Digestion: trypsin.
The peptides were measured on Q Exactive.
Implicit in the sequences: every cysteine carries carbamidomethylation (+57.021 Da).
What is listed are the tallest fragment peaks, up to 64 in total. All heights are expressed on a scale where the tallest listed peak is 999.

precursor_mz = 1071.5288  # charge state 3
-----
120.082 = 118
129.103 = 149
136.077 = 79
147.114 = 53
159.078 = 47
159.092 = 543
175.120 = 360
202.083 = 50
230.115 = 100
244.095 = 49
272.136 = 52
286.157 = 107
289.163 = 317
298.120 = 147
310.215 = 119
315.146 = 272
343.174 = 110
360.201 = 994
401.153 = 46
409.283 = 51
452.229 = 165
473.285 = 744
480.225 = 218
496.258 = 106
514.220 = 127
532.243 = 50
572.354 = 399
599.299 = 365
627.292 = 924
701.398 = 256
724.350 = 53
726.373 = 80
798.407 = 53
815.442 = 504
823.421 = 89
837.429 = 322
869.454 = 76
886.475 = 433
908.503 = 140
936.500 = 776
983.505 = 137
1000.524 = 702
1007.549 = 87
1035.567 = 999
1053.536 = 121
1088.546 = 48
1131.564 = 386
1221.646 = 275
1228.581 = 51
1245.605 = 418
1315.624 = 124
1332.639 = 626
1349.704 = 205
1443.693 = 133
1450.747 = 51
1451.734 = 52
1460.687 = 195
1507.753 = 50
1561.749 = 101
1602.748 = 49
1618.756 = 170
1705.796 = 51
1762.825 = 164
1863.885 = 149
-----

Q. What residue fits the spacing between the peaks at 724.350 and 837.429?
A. Observed 113.079, residue mass 113.084, matched to leucine or isoleucine (L/I).

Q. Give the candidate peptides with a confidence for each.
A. LNDHFPLVVWQTGSGTQSNMNANEVIANR, 99%

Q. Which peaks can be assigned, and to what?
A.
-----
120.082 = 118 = F immonium
129.103 = 149 = ?
136.077 = 79 = ?
147.114 = 53 = ?
159.078 = 47 = int. TG
159.092 = 543 = W immonium
175.120 = 360 = y1
202.083 = 50 = int. SN
230.115 = 100 = int. QT
244.095 = 49 = int. NE
272.136 = 52 = y2-NH3
286.157 = 107 = int. VW
289.163 = 317 = y2
298.120 = 147 = ?
310.215 = 119 = int. PLV
315.146 = 272 = int. WQ
343.174 = 110 = y3-NH3
360.201 = 994 = y3
401.153 = 46 = ?
409.283 = 51 = int. PLVV
452.229 = 165 = a4
473.285 = 744 = y4
480.225 = 218 = b4
496.258 = 106 = ?
514.220 = 127 = ?
532.243 = 50 = ?
572.354 = 399 = y5
599.299 = 365 = a5
627.292 = 924 = b5
701.398 = 256 = y6
724.350 = 53 = b6
726.373 = 80 = ?
798.407 = 53 = y7-NH3
815.442 = 504 = y7
823.421 = 89 = ?
837.429 = 322 = b7
869.454 = 76 = y8-NH3
886.475 = 433 = y8
908.503 = 140 = a8
936.500 = 776 = b8
983.505 = 137 = y9-NH3
1000.524 = 702 = y9
1007.549 = 87 = ?
1035.567 = 999 = b9
1053.536 = 121 = ?
1088.546 = 48 = ?
1131.564 = 386 = y10
1221.646 = 275 = b10
1228.581 = 51 = y11-NH3
1245.605 = 418 = y11
1315.624 = 124 = y12-NH3
1332.639 = 626 = y12
1349.704 = 205 = b11
1443.693 = 133 = ?
1450.747 = 51 = b12
1451.734 = 52 = ?
1460.687 = 195 = y13
1507.753 = 50 = ?
1561.749 = 101 = y14
1602.748 = 49 = ?
1618.756 = 170 = y15
1705.796 = 51 = y16
1762.825 = 164 = y17
1863.885 = 149 = y18
-----

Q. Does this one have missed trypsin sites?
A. It has none.

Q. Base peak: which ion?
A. The peak at m/z 1035.567 is the ion b9, which here means the first 9 residues (LNDHFPLVV), charge 1+.

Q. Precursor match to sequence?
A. Calculated m/z 1071.5229 implies an error of +5.5 ppm.

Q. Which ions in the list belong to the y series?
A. y1, y2, y3, y4, y5, y6, y7, y8, y9, y10, y11, y12, y13, y14, y15, y16, y17 and y18.